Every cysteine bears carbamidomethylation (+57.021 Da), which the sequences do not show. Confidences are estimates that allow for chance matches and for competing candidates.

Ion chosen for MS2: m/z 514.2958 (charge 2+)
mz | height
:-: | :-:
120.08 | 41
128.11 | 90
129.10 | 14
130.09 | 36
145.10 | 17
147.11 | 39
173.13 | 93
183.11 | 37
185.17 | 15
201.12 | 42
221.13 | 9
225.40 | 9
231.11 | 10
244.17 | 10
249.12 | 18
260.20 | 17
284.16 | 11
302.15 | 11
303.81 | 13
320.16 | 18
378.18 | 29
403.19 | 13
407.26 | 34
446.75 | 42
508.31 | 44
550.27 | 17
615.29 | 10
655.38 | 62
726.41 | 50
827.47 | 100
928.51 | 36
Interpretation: VTTAFTFIK
Conf.: near certain
Modifications: none | Elemental formula: C50H78N10O13 | Explained intensity: 72% | Backbone bonds with an ion: 8 of 8 | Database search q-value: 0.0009 | Protein: Outer membrane lipoprotein DolP (dolP, P64598) | Protein's organism: Escherichia coli | Observed mass: 1026.577 Da | Order taken from the database: none
Assigned peaks:
ion	m/z
y1+	147.11
y2+	260.20
y3+	407.26
y4+	508.31
y5+	655.38
y6+	726.41
y7+	827.47
y8+	928.51
b2+	201.12
y1-H2O+	129.10
y1-NH3+	130.09
b2-H2O+	183.11
b3-H2O+	284.16
a2+	173.13
internal FT-H2O	231.11
internal FT	249.12
internal TAF-H2O	302.15
internal TAF	320.16
imm(F)	120.08

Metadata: This sample is of Escherichia coli origin. Sample details: strain: JW0336 (Keio collection, lacI deletion); material: affinity-purified Pdu microcompartments; treatment: L-arabinose induction; dose: 0.4% L-arabinose; time: 1 h induction; medium: M9 minimal medium with 0.2% glucose; extract: SDS-PAGE gel band tryptic digest; method: nanoLC C18, solariX XR FT-ICR, HCD MS/MS. Proteolytic enzyme: trypsin. The fragmentation method was HCD.